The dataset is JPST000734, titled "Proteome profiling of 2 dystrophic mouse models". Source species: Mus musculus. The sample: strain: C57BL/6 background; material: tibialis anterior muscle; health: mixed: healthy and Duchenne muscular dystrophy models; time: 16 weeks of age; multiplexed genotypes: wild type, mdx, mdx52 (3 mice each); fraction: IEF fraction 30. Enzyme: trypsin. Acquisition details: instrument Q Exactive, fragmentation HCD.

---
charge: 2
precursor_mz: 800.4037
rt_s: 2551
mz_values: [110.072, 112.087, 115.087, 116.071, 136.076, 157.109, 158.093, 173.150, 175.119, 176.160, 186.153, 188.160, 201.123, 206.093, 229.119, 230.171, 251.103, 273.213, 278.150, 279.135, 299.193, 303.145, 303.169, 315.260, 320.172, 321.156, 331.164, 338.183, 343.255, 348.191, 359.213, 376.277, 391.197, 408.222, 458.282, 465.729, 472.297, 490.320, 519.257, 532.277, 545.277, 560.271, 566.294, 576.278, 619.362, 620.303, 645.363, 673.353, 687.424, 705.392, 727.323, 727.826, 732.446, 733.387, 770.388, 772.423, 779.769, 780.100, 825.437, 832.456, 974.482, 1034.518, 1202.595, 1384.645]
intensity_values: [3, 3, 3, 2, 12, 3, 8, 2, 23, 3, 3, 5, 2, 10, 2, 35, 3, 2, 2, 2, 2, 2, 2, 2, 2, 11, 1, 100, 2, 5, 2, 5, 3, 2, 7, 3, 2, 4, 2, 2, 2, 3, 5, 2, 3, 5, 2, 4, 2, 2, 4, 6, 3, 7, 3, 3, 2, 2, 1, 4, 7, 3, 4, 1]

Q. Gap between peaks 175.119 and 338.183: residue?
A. The interval measures 163.064 and matches tyrosine (Y), residue mass 163.063.

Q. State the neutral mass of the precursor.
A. 1598.793 Da, which is the difference m/z − 1.00728 multiplied by 2.

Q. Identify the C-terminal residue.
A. Arginine (R).

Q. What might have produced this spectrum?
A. [TMT6plex]-C[Carbamidomethyl]Q[Deamidated]TLVSDIDYR
Estimated confidence: fairly high, 90%

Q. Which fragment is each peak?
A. y_1 175.119 | y_2 338.183 | y_4 566.294 | b_2 519.257 | b_3 620.303 | b_4 733.387 | b_5 832.456 | b_7 1034.518 | y_1-NH3 158.093 | y_2-NH3 321.156 | y_9-H2O++ 532.277 | a_4 705.392 | immonium R-NH3 112.087 | immonium Y 136.076

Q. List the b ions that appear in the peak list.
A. b2, b3, b4, b5 and b7.